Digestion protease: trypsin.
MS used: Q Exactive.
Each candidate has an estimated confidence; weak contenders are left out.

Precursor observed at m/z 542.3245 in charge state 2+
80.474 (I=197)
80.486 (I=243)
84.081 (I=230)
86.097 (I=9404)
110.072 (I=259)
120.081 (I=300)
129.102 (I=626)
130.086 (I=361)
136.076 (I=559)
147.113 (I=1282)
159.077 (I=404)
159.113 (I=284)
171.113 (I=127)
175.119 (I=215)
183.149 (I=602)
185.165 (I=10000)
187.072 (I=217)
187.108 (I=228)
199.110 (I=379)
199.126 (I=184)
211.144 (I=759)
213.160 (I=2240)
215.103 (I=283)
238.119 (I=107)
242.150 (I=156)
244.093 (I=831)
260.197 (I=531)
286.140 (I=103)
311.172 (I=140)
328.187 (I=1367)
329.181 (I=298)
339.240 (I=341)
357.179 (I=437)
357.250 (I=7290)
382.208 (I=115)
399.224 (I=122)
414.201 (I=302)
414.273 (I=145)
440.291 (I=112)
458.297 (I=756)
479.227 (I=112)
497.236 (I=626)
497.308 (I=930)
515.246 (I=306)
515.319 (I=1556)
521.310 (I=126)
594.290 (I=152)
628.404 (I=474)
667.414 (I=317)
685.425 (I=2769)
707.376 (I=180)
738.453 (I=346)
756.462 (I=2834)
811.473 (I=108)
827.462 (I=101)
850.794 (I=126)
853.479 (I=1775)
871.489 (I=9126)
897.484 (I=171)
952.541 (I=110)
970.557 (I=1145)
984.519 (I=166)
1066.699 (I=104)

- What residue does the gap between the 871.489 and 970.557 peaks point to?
  The gap amounts to 99.068; the matching residue is valine (V) at residue mass 99.068.

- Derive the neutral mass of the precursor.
  Mass (neutral) 1082.634 Da, computed as (m/z − 1.00728) × 2.

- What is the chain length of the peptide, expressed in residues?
  Peptide length = 11 residues.

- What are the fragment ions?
  y_1 147.11, y_2 260.20, y_3 357.25, y_4 458.30, y_5 515.32, y_6 628.40, y_7 685.43, y_8 756.46, y_9 871.49, y_10 970.56, b_2 213.16, b_3 328.19, b_4 399.22, y_1-H2O 129.10, y_1-NH3 130.09, y_3-H2O 339.24, y_4-H2O 440.29, y_5-H2O 497.31, y_7-H2O 667.41, y_8-H2O 738.45, y_9-H2O 853.48, y_10-H2O 952.54, a_2 185.17, internal GT 159.08, internal GL 171.11, internal PL-CO 183.15, internal DA 187.07, internal VD-CO 187.11, internal PL 211.14, internal VD 215.10, internal AGL 242.15, internal DAG 244.09, internal VDA 286.14, internal GLGT 329.18, internal DAGL 357.18, immonium K-NH3 84.08, immonium L/I 86.10

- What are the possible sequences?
  LVDAGLGTPLK 99%

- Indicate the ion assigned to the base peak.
  The ion a_2 accounts for m/z 185.165: the first 2 residues (LV), charge 1+, minus CO.

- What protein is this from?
  Phosphoenolpyruvate carboxykinase [GTP] (pckG, A0A0B7H049, Treponema phagedenis), residues 44 to 54.

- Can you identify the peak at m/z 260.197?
  Assignment for m/z 260.197: y_2, i.e. the last 2 residues (LK), charge 1+.

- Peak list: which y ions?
  y1, y2, y3, y4, y5, y6, y7, y8, y9 and y10.